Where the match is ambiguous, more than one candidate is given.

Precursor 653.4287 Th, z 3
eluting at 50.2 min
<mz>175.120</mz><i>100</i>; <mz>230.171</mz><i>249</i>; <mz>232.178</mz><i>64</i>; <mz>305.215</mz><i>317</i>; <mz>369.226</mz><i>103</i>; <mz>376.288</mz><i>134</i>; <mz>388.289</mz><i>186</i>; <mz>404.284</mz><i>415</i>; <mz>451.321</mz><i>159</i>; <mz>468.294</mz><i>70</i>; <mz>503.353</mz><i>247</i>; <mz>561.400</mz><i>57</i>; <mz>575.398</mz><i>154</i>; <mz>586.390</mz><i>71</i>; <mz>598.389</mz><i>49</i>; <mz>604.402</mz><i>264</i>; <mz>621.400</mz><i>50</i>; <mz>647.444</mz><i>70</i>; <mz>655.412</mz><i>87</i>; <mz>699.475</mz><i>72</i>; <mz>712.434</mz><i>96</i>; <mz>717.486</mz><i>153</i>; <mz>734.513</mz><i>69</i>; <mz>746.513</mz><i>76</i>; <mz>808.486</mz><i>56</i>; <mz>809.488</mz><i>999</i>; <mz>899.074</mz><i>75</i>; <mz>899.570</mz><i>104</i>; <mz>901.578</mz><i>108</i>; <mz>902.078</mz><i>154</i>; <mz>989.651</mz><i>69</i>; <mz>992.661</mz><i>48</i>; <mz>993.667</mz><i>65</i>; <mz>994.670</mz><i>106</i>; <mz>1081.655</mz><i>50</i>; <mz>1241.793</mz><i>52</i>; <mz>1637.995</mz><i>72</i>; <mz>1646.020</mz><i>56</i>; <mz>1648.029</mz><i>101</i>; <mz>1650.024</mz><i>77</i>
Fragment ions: 305.215: whole tag, 376.288: a1, 404.284: b1, 451.321: y1, 503.353: b2, 575.398: b5^2, 586.390: b3-H2O, 598.389: y2, 604.402: b3, 621.400: y6^2, 647.444: int(TIK(+304.21)), 655.412: y3, 699.475: b4-H2O, 712.434: y4, 717.486: b4, 746.513: int(VTIK(+304.21)), 809.488: y5, 1241.793: y6
Interpretation: (+304.21)-VVTIK(+304.21)PGGFK(+304.21) [confident]
Elemental formula: C74[13C]21H159N15[15N]6O21 | Calculated monoisotopic mass: 1957.2546 Da | Error: +4.9 ppm | Share of listed intensity explained: 63% | Protein's organism: Mus musculus | Precursor neutral mass: 1957.264 Da | Residues whose order the peaks leave open: none

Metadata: In terms of species, the sample is from Mus musculus. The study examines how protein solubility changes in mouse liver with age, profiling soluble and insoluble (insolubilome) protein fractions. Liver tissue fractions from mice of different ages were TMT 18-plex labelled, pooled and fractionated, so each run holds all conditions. The sample: run type: fraction series; material: liver; fraction: 22. Digestion: trypsin. Recorded with HCD fragmentation (instrument: Orbitrap Exploris 480).